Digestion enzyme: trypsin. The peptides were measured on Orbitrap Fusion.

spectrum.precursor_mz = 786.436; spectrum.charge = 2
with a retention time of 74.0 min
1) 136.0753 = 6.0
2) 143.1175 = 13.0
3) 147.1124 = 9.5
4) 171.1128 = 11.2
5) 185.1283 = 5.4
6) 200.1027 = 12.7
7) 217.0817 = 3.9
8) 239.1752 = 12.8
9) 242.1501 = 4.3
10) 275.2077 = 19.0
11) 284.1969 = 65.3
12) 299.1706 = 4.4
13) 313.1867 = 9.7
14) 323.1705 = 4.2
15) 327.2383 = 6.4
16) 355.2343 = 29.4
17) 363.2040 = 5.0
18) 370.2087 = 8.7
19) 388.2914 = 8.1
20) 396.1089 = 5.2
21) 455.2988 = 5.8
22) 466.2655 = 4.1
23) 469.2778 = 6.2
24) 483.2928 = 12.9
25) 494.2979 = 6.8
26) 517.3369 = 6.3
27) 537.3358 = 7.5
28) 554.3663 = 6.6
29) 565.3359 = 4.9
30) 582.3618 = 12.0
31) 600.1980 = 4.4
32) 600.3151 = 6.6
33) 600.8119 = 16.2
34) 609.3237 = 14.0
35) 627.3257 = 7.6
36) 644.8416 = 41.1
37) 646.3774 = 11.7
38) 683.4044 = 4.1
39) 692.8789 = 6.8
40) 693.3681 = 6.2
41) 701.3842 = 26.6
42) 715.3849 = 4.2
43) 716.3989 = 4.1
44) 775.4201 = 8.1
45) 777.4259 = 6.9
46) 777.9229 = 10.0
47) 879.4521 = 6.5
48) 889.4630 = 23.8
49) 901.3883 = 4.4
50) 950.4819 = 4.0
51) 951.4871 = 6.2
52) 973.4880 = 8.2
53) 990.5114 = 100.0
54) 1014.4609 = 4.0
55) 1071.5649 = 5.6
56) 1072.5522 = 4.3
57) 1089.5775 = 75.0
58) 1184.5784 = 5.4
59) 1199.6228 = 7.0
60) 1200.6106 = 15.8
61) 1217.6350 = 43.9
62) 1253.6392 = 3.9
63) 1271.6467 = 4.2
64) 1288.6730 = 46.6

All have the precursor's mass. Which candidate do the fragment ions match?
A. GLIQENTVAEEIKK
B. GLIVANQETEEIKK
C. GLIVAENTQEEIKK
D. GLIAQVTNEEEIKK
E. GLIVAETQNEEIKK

Option: D; peptide: GLIAQVTNEEEIKK. Totals of matched b and y ions: 11 for A, 11 for B, 11 for C, 21 for D and 11 for E.

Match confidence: 0.99
Assigned peaks: 143.1175 [a2] | 147.1124 [y1] | 171.1128 [b2] | 185.1283 [internal IA] | 200.1027 [internal AQ] | 275.2077 [y2] | 284.1969 [b3] | 299.1706 [internal AQV] | 313.1867 [internal IAQ] | 327.2383 [a4] | 355.2343 [b4] | 388.2914 [y3] | 455.2988 [a5] | 466.2655 [b5-NH3] | 483.2928 [b5] | 517.3369 [y4] | 554.3663 [a6] | 565.3359 [b6-NH3] | 582.3618 [b6] | 600.3151 [y10-H2O^2] | 600.8119 [y10-NH3^2] | 609.3237 [y10^2] | 644.8416 [y11^2] | 646.3774 [y5] | 683.4044 [b7] | 701.3842 [y12^2] | 775.4201 [y6] | 777.4259 [precursor-H2O^2] | 777.9229 [precursor-NH3^2] | 889.4630 [y7] | 973.4880 [y8-NH3] | 990.5114 [y8] | 1071.5649 [y9-H2O] | 1072.5522 [y9-NH3] | 1089.5775 [y9] | 1184.5784 [b11] | 1199.6228 [y10-H2O] | 1200.6106 [y10-NH3] | 1217.6350 [y10] | 1271.6467 [y11-NH3] | 1288.6730 [y11]